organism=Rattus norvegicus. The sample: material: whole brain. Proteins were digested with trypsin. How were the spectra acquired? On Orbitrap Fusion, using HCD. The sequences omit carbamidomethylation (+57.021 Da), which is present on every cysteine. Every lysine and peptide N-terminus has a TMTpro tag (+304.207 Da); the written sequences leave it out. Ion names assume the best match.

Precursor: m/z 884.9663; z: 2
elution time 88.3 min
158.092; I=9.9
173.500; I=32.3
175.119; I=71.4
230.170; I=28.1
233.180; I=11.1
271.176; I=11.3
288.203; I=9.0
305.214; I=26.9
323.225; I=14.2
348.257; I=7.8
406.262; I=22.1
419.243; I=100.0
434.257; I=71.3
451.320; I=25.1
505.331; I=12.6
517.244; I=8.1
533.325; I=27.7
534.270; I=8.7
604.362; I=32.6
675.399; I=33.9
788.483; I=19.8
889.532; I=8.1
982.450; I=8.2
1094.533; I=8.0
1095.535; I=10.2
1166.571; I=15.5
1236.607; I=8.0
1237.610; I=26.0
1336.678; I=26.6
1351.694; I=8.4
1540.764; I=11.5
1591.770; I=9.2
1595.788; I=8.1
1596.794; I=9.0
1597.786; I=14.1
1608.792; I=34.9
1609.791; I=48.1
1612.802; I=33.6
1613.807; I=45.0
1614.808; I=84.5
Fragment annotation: 175.119 = y1 +R | 288.203 = y2 +L | 419.243 = y3 +M | 534.270 = y4 +D | 1094.533 = y9 | 1236.607 = y11 +AA | 434.257 = b1 +E | 533.325 = b2 +V | 604.362 = b3 +A | 675.399 = b4 +A | 788.483 = b5 +L | 889.532 = b6 +T | 158.092 = y1-NH3 | 271.176 = y2-NH3 | 517.244 = y4-NH3 | 406.262 = a1 | 505.331 = a2 | 305.214 = intact tag | 1095.535 = y9 13C
Likeliest peptide: EVAALTSQMDMLR, high
PTMs: only the fixed ones | Intensity explained: 50% | Taxon: Rattus norvegicus | Observed mass: 1767.918 Da